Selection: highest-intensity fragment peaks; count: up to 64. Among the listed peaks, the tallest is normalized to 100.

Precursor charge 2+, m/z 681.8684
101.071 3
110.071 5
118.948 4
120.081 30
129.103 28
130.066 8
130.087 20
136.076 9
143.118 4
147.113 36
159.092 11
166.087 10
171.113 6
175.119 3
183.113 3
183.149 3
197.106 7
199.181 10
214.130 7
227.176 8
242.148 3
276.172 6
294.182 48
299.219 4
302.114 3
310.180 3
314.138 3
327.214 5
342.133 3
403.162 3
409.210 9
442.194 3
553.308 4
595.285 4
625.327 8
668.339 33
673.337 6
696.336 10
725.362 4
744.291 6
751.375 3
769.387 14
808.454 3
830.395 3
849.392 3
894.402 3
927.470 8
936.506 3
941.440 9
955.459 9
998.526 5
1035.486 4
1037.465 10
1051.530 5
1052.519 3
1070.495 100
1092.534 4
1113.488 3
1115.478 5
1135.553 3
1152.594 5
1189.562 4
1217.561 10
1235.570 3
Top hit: IPTDQASLINYK
Probability: 99%
Calculated mass: 1361.7191 Da | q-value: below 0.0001 | Species: Saccharomyces cerevisiae | Observed mass: 1361.722 Da | Stretches of unproven order: A6-N10
Explained peaks: b3-H2O (294.18), y1 (147.11), y1-H2O (129.10), y1-NH3 (130.09), b4-H2O (409.21), imm(Y) (136.08), y11^2 (625.33), y10 (1152.59), y9 (1051.53), y8 (936.51), y10-NH3 (1135.55), y7 (808.45), y2 (310.18), a2 (183.15), imm(Q) (101.07), int(PTD) (314.14), int(PTDQ) (442.19)

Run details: Taxonomy: Saccharomyces cerevisiae. Sample conditions: material: mitochondria; genotype: wild type; method: Orbitrap Exploris 480, DDA positive mode. Cleavage enzyme: trypsin. Frag. method: HCD.